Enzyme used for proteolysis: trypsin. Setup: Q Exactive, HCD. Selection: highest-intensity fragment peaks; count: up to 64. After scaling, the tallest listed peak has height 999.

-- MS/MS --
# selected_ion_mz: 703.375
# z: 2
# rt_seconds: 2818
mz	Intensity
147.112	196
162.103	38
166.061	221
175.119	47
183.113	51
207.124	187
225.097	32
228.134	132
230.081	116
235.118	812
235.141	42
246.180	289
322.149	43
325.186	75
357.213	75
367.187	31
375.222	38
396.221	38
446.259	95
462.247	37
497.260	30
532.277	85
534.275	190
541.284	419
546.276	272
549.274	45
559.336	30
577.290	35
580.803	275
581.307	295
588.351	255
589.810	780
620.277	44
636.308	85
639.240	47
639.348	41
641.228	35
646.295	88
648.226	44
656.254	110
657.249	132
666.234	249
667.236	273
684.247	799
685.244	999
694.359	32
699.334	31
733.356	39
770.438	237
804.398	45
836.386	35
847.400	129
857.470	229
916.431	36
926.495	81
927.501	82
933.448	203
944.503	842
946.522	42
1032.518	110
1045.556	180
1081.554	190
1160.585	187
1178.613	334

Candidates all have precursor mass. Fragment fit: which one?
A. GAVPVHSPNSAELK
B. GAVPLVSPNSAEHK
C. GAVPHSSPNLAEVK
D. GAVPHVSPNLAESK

C
How many b and y ions match? 8 for A, 8 for B, 20 for C and 10 for D.

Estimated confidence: high
Fragment annotation:
- y1, 147.11
- y2, 246.18
- y3, 375.22
- y4, 446.26
- y7, 770.44
- y8, 857.47
- y9, 944.50
- y10, 1081.55
- y10++, 541.28
- y11, 1178.61
- y11++, 589.81
- y12++, 639.35
- b3, 228.13
- b4, 325.19
- b5, 462.25
- b6, 549.27
- b7, 636.31
- b8, 733.36
- b8++, 367.19
- b9, 847.40
- y3-H2O, 357.21
- y9-H2O, 926.50
- y10-H2O++, 532.28
- y11-H2O++, 580.80
- internal PH-CO, 207.12
- internal HS, 225.10
- internal PH, 235.12
- internal PHS, 322.15
- internal PNLA, 396.22
- internal PHSSPN, 620.28
- y11-H2O++ isotope, 581.31
- y9-H2O isotope, 927.50